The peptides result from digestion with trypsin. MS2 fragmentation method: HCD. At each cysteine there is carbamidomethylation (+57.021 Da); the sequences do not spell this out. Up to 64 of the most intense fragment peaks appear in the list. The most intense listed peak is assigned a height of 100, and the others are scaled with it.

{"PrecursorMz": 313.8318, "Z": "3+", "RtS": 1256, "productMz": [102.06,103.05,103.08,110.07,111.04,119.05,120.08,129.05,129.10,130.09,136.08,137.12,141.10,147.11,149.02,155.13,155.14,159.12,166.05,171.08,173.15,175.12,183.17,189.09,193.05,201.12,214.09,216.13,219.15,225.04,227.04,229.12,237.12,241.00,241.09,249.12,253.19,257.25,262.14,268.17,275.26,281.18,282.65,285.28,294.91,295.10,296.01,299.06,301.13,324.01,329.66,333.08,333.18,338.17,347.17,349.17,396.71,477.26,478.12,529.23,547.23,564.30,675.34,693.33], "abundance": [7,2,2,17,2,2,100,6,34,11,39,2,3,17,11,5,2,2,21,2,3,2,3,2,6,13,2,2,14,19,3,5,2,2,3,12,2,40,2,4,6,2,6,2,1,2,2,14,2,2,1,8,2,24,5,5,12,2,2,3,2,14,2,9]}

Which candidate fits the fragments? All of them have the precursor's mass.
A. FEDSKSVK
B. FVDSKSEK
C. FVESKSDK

Candidate C: FVESKSDK. Number of matched b and y ions: 2 for A, 4 for B and 9 for C.

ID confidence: 0.99
Peak identities: imm E = 102.06, imm F = 120.08, y1-H2O = 129.10, y1-NH3 = 130.09, y1 = 147.11, internal VE-CO = 201.12, internal SK = 216.13, a2 = 219.15, internal VE = 229.12, y2 = 262.14, y5^2 = 282.65, y6-H2O^2 = 338.17, y6^2 = 347.17, y3 = 349.17, y7^2 = 396.71, y4 = 477.26, y5 = 564.30, y6-H2O = 675.34, y6 = 693.33